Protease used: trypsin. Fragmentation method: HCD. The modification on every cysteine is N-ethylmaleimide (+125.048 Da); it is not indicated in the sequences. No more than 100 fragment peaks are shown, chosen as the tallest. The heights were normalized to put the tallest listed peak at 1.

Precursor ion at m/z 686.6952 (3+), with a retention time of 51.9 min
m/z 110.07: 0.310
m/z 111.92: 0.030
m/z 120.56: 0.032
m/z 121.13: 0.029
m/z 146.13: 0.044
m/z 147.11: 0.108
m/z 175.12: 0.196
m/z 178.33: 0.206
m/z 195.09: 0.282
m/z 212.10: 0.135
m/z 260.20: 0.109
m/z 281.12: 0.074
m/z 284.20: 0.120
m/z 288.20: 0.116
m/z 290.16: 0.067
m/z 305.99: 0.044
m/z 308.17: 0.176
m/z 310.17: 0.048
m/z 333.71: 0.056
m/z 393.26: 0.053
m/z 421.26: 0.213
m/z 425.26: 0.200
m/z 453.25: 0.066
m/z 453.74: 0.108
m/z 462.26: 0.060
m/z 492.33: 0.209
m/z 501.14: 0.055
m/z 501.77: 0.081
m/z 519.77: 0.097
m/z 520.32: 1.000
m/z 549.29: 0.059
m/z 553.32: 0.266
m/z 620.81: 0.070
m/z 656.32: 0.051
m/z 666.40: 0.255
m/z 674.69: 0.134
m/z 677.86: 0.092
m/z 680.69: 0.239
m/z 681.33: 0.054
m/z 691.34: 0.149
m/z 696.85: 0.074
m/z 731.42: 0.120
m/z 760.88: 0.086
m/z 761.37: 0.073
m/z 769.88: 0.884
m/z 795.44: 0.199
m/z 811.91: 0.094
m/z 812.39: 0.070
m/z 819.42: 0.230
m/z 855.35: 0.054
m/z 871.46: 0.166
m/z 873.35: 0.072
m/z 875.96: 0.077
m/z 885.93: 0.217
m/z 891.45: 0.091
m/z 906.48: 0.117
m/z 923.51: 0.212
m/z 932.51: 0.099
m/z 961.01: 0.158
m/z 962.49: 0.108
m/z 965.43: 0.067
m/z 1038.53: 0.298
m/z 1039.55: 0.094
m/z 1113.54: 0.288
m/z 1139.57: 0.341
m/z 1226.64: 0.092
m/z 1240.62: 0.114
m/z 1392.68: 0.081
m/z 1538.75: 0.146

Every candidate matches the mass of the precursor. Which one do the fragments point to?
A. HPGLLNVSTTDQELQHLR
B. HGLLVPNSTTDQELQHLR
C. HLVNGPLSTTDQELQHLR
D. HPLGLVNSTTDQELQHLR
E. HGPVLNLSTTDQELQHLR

B, namely HGLLVPNSTTDQELQHLR. b and y ion matches: 19 for A, 28 for B, 19 for C, 19 for D and 21 for E.

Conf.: 99%
Fragment assignments: y1 +R 175.12, y2 +L 288.20, y3 +H 425.26, y4 +Q 553.32, y5 +L 666.40, y5++ 333.71, y6 +E 795.44, y7 +Q 923.51, y7++ 462.26, y8 +D 1038.53, y8++ 519.77, y9 +T 1139.57, y10 +T 1240.62, y10++ 620.81, y13 +PNS 1538.75, y13++ 769.88, y14++ +V 819.42, y15++ +L 875.96, y16++ +L 932.51, y17++ +G 961.01, b2 +HG 195.09, b3 +L 308.17, b4 +L 421.26, b5 +V 520.32, b7 +PN 731.42, b13 1392.68, b13++ 696.85, b16++ +LQH 885.93, y7-NH3 906.48, y7-H2O++ 453.25, y7-NH3++ 453.74, y13-H2O++ 760.88, y13-NH3++ 761.37, b3-H2O 290.16, b10-H2O++ 501.77, a4 393.26, a5 492.33, parent-H2O+++ 680.69, int(PN) 212.10, int(GLL) 284.20, imm(H) 110.07